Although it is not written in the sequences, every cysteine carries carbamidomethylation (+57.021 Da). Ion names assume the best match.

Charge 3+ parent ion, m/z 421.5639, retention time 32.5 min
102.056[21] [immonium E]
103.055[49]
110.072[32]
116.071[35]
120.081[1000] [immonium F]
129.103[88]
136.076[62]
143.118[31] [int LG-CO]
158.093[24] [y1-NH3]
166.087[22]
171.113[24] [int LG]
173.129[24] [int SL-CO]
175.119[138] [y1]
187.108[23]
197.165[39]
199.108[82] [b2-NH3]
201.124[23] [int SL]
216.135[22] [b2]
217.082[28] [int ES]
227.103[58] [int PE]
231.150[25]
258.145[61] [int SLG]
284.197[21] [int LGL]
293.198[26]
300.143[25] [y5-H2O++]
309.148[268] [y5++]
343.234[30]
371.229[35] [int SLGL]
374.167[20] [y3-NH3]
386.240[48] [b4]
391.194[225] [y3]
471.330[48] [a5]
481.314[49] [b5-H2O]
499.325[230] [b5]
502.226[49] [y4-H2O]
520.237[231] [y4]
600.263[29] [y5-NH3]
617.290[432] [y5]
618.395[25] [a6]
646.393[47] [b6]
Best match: KSLGLFPESER (prob. 0.99)
Mods: none
Calculated mass: 1261.6667 Da
Matched intensity: 88%
Bonds covered: 7 of 10
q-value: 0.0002
Protein: Uncharacterized protein (BOX15_Mlig025708g1, A0A267GP30)
Position in protein: 63-73
Species: Macrostomum lignano
Order not shown by the fragments: K1-S2, L3-G4, S9-E10

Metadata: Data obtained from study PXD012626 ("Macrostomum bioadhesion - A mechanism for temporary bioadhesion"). Biological source: Macrostomum lignano. Sample details: strain: DV1; material: tail tissue; extract: deglycosylated. Cleaved with Lys-N. Fragmentation: HCD; instrument: Q Exactive.